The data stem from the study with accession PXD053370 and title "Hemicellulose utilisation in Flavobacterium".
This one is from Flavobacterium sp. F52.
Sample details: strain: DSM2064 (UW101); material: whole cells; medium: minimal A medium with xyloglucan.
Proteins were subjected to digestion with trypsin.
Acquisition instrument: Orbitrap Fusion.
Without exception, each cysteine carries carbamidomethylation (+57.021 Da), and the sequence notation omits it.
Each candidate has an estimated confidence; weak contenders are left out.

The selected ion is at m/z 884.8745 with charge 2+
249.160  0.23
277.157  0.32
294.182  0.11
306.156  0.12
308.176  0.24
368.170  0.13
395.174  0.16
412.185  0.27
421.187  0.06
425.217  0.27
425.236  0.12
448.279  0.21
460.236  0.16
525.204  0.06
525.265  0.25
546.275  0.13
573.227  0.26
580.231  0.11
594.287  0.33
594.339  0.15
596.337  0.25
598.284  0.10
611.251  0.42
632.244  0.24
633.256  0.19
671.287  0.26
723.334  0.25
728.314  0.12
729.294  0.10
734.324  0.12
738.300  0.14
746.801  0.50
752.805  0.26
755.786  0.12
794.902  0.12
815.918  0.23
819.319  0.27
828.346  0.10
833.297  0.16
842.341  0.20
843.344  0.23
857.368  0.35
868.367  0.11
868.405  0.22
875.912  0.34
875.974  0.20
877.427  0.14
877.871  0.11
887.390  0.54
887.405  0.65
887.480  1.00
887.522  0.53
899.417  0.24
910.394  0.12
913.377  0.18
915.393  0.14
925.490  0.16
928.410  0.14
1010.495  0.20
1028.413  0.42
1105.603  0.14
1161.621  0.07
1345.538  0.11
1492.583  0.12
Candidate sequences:
1) IYFTSEDAGNSYDMR (high, 99%)
Modified residues: none | Error: -3.7 ppm | Residues whose order the peaks leave open: S5-E6, G9-N10, S11-Y12, M14-R15
Peak identities:
- 306.156: y2
- 421.187: y3
- 671.287: y5
- 842.341: y7
- 913.377: y8
- 1028.413: y9
- 1345.538: y12
- 1492.583: y13
- 746.801: y13 2+
- 828.346: y14 2+
- 277.157: b2
- 525.265: b4
- 738.300: y13-NH3 2+
- 819.319: y14-H2O 2+
- 594.287: b5-H2O
- 723.334: b6-H2O
- 249.160: a2
- 412.185: int(YFT)